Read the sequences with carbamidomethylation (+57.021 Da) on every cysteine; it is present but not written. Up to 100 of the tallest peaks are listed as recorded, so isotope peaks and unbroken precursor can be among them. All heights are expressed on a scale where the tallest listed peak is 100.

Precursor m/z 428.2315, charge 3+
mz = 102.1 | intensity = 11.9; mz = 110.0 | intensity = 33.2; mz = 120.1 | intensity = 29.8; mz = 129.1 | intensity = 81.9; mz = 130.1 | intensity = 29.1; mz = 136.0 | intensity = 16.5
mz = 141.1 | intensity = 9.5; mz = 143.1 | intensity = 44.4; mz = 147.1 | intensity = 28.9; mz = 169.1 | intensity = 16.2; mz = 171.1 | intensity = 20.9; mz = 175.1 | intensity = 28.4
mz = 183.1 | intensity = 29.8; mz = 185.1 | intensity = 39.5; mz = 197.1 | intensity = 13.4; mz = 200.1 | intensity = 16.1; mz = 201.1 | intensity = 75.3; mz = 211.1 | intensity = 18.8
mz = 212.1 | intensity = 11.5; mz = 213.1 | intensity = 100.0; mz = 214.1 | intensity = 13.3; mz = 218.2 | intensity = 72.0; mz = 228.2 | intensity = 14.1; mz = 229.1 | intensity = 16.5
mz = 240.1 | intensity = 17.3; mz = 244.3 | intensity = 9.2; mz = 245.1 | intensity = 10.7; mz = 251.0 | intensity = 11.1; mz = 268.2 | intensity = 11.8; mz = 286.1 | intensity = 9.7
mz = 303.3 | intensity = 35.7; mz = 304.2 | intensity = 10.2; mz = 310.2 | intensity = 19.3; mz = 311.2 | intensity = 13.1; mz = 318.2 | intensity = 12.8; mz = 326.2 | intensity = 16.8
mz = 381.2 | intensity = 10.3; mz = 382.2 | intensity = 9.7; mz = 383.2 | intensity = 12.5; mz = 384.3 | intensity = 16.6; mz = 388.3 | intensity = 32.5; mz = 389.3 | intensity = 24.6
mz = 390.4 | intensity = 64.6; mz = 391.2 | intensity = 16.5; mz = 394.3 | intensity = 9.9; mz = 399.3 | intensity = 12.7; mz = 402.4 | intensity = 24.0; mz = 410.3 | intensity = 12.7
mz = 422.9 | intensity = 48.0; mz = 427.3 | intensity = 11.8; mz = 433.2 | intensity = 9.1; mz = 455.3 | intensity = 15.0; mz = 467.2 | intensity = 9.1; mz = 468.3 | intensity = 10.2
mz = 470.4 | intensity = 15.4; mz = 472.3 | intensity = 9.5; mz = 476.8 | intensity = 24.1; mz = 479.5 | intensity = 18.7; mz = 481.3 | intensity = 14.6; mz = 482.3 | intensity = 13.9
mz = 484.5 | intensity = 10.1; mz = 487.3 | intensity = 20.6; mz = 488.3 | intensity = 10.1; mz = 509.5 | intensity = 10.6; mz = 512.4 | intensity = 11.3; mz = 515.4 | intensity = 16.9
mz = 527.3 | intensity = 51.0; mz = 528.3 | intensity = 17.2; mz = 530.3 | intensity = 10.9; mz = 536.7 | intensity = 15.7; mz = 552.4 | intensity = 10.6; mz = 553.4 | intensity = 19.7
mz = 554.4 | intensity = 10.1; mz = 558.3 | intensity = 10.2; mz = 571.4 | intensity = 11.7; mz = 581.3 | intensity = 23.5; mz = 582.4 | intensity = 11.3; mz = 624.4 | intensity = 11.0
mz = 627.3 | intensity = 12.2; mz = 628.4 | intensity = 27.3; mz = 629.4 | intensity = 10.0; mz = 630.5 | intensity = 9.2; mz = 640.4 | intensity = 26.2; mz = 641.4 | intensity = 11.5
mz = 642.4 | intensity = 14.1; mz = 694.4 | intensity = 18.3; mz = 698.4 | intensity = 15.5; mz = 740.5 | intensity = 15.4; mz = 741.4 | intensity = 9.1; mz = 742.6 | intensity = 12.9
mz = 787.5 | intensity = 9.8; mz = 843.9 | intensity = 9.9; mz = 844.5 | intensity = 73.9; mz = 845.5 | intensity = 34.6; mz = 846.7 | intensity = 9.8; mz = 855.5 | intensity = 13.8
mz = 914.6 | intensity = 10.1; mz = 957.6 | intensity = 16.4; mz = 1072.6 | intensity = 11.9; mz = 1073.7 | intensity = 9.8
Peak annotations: 147.1 -> y1, 218.2 -> y2, 390.4 -> y4, 527.3 -> y5, 640.4 -> y6, 787.5 -> y7, 394.3 -> y7^2, 844.5 -> y8, 422.9 -> y8^2, 957.6 -> y9, 479.5 -> y9^2, 1072.6 -> y10, 211.1 -> b2, 326.2 -> b3, 129.1 -> y1-H2O, 183.1 -> a2, 110.0 -> H immonium, 120.1 -> F immonium, 391.2 -> y4 iso1, 528.3 -> y5 iso1, 641.4 -> y6 iso1, 845.5 -> y8 iso1, 1073.7 -> y10 iso1
Best hit: LPDIGFLHGDAK 99%
Formula: C59H91N15O17 | Calculated monoisotopic mass: 1281.6717 Da | Explained intensity: 36% | Residues whose order the peaks leave open: L1-P2, G9-D10

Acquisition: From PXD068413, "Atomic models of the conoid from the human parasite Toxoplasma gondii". Material from Toxoplasma gondii was analysed. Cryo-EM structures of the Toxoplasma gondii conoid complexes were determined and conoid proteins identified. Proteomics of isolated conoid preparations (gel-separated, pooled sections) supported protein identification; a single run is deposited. Peptides were generated by digestion with trypsin. What were the spectra measured on? Orbitrap Eclipse. Low-resolution MS/MS; allow 0.5 m/z on fragment masses.